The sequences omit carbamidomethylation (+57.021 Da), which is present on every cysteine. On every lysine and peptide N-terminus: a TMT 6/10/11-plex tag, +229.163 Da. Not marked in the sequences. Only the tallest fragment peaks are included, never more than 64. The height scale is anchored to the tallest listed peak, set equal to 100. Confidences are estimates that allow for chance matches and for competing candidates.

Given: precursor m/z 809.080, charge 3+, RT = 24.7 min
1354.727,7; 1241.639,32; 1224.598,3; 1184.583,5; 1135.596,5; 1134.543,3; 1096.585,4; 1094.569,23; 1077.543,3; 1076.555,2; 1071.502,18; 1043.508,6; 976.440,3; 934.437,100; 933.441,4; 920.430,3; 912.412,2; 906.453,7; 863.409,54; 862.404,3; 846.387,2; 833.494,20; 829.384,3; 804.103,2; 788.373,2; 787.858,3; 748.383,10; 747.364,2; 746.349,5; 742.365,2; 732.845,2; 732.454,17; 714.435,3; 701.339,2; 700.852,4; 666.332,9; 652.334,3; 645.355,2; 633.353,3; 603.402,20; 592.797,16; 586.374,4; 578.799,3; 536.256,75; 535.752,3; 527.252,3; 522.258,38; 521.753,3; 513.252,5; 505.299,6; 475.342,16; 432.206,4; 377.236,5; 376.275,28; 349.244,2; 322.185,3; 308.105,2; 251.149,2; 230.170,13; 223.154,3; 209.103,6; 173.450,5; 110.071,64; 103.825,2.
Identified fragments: 110.071 immonium H, 209.103 int. AH, 223.154 int. HI-CO, 230.170 cleaved tag, 251.149 int. HI, 308.105 int. FC, 322.185 int. AHI, 349.244 a1, 376.275 y1, 377.236 b1, 475.342 y2, 505.299 b2, 527.252 b7-H2O++, 536.256 b7++, 586.374 y3-NH3, 592.797 b8++, 603.402 y3, 633.353 b3, 666.332 b9++, 714.435 y4-H2O, 732.454 y4, 746.349 b10++, 748.383 b4, 787.858 b11-H2O++, 833.494 y5, 846.387 b5-NH3, 863.409 b5, 906.453 a6, 934.437 b6, 1043.508 a7, 1071.502 b7, 1076.555 y7-H2O, 1077.543 y7-NH3, 1094.569 y7, 1184.583 b8, 1224.598 y8-NH3, 1241.639 y8, 1354.727 y9
Top hit: FQQDDAHIFCTTEQVK (0.99)
Modifications: only the fixed ones; Chemical formula: C101[13C]8H167N25[15N]2O33S; Monoisotopic mass: 2424.2149 Da; Intensity explained: 84%; Backbone bonds with an ion: 15 of 15; Precursor neutral mass: 2424.218 Da; Residues whose order the peaks leave open: none

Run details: The sample was taken from Arabidopsis thaliana. The sample: material: seedling. Protease used: trypsin. Acquired on Q Exactive with HCD.